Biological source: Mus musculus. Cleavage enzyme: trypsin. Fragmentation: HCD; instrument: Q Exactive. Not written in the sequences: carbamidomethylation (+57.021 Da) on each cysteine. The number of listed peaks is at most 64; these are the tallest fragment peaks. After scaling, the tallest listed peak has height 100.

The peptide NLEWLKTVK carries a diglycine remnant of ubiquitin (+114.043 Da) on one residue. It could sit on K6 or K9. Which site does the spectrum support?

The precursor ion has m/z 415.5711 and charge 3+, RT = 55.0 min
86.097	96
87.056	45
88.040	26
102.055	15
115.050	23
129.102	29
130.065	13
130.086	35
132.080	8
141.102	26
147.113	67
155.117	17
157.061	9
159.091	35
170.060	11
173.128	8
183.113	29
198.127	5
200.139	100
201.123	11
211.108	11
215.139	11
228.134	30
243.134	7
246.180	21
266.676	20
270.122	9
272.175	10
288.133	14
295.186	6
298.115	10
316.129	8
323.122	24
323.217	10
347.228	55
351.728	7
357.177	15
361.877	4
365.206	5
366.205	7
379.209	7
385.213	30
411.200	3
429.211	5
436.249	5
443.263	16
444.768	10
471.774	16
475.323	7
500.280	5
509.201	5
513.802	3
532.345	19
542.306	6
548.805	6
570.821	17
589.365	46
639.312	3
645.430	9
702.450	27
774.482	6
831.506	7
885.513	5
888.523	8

K6 carries the modification: NLEWLK[GG]TVK. Judged by y1 at 147.113, y2 at 246.180 and y3 at 347.228, the fit is to K6 and not to K9.

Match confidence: 0.99
Peak identities: {"a2": 200.14, "imm L/I": 86.10, "y1": 147.11, "y3": 347.23, "y4": 589.37, "a1": 87.06, "y1-17": 130.09, "imm W": 159.09, "b2": 228.13, "internal TV-18": 183.11, "y1-18": 129.10, "y5": 702.45, "y2": 246.18, "internal K[GG]TV": 443.26, "imm E": 102.06, "b3": 357.18, "internal EW-28": 288.13, "internal TV": 201.12, "b2-17": 211.11, "internal LE-28": 215.14, "y6^2+": 444.77, "y6": 888.52, "internal TV-28": 173.13, "internal EW": 316.13, "y5^2+": 351.73, "internal LE": 243.13, "internal WLK[GG]": 542.31, "y4^2+": 295.19, "y7-18^2+": 500.28, "internal LEW": 429.21, "internal LEW-18": 411.20, "b5-17": 639.31}